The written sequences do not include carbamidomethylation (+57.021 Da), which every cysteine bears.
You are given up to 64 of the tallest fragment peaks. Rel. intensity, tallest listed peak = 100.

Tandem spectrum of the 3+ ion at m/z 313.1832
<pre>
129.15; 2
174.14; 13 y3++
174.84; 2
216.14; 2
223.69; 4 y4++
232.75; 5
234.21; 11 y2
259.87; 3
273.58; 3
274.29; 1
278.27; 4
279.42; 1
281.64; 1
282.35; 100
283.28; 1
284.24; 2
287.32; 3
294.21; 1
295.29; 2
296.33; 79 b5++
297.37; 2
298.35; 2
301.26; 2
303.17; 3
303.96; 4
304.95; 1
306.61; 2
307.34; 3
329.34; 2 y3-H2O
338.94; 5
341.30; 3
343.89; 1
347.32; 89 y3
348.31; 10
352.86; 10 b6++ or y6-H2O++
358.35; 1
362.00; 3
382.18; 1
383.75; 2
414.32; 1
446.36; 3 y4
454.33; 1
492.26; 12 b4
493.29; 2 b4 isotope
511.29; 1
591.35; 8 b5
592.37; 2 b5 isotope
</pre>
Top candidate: SKEFVLSK, probability 99%
Mods: none
Theoretical neutral mass: 936.5280 Da
Bond coverage: 3 of 7
Precursor neutral mass: 936.528 Da

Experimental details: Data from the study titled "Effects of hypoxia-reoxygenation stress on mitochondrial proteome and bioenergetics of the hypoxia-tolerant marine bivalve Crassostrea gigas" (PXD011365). The sample was obtained from Magallana gigas. Sample conditions: material: gill mitochondria; extract: phosphoprotein-enriched mitochondrial proteins. Protein digestion was performed with trypsin. Expect fragment mass errors of up to 0.5 m/z.